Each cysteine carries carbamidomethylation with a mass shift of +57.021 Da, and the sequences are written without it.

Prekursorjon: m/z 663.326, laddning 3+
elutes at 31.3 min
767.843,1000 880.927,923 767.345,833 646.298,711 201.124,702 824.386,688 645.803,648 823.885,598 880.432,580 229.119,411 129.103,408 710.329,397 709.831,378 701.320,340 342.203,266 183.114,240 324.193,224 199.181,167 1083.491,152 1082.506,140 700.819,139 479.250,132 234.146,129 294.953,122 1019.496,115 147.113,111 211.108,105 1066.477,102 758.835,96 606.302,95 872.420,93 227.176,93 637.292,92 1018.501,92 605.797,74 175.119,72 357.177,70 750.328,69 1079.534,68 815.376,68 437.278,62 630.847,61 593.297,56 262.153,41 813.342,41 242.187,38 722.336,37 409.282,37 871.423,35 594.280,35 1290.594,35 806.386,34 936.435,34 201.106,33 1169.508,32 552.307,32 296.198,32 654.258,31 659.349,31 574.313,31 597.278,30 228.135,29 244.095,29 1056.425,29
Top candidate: EVLLDQPGREEENGSTSK, secure
Calculated mass: 1986.9494 Da | Matched intensity: 79% | Bond coverage: 11 of 17 | Protein: Antizyme inhibitor 2 (AZIN2, Q96A70) | Species: Homo sapiens | Neutral mass: 1986.956 Da
Annotation: 129.10: y1-H2O | 147.11: y1 | 199.18: internal LL-CO | 201.12: a2 | 211.11: b2-H2O | 227.18: internal LL | 229.12: b2 | 234.15: y2 | 244.10: internal DQ | 324.19: b3-H2O | 342.20: b3 | 357.18: internal LDQ | 437.28: b4-H2O | 479.25: y5 | 552.31: b5-H2O | 593.30: y6 | 597.28: y11++ | 637.29: y12-NH3++ | 645.80: y12++ | 700.82: y13-H2O++ | 701.32: y13-NH3++ | 709.83: y13++ | 710.33: y13++ 13C | 722.34: y7 | 758.84: y14-NH3++ | 767.35: y14++ | 767.84: y14++ 13C | 815.38: y15-NH3++ | 823.89: y15++ | 824.39: y15++ 13C | 871.42: y16-H2O++ | 880.43: y16++ | 880.93: y16++ 13C | 1290.59: y12

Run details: The sample comes from Homo sapiens. Peptides were generated by digestion with trypsin. Precursors were fragmented using HCD.